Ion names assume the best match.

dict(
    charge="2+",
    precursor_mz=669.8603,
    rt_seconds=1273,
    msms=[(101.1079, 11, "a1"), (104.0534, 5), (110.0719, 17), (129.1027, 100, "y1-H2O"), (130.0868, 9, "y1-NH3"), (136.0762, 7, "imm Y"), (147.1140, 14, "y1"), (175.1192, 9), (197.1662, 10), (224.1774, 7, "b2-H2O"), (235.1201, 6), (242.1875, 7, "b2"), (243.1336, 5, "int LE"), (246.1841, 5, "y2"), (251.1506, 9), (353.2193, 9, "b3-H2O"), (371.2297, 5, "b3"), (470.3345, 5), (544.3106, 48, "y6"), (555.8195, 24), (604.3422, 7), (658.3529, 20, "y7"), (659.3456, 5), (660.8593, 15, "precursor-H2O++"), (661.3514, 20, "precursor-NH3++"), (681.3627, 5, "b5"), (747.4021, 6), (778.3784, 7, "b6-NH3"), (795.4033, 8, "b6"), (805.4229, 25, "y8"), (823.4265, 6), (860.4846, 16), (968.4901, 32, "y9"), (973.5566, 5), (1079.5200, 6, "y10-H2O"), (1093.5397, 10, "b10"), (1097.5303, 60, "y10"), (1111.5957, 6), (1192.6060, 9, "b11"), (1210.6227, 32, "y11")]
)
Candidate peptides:
1. KLEYFNPGGSVK 99%
Mass error: +6.0 ppm
Backbone bonds with an ion: 8 of 11
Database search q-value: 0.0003
Protein match: Cysteine synthase (SAMN02745219_02664, A0A1M6JN86)
Measured neutral mass: 1337.706 Da
Order not fixed by the main ion series: P7-S10

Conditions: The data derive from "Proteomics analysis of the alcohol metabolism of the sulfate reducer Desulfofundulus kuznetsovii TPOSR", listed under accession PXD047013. Sample origin: Desulfofundulus sp. TPOSR. The proteins were cleaved with trypsin. Fragmentation by HCD; spectra measured on Orbitrap Exploris 480.